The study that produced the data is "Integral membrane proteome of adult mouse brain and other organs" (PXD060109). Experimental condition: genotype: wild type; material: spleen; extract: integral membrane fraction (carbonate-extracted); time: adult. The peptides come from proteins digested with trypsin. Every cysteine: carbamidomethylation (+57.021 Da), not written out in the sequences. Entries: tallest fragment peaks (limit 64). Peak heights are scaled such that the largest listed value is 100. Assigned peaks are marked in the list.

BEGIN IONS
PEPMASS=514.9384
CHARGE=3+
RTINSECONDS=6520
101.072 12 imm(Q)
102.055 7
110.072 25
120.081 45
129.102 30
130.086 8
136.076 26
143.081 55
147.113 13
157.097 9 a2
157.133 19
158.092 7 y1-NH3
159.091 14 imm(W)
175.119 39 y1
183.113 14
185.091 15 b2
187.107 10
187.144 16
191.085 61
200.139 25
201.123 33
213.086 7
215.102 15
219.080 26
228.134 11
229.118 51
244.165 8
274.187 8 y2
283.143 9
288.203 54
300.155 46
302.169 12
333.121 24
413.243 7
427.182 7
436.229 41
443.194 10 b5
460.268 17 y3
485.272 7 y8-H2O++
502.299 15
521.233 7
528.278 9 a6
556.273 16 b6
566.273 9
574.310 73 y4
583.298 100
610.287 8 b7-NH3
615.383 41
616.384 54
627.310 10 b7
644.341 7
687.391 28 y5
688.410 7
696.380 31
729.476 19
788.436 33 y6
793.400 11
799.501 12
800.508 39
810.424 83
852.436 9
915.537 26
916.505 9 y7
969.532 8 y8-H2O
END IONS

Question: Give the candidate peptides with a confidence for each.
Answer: SPSNGLAQTLNWVR (0.99)

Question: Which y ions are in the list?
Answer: y1, y2, y3, y4, y5, y6 and y7.

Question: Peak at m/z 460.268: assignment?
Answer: The peak at m/z 460.268 is the ion y3, which here means the last 3 residues (WVR), charge 1+.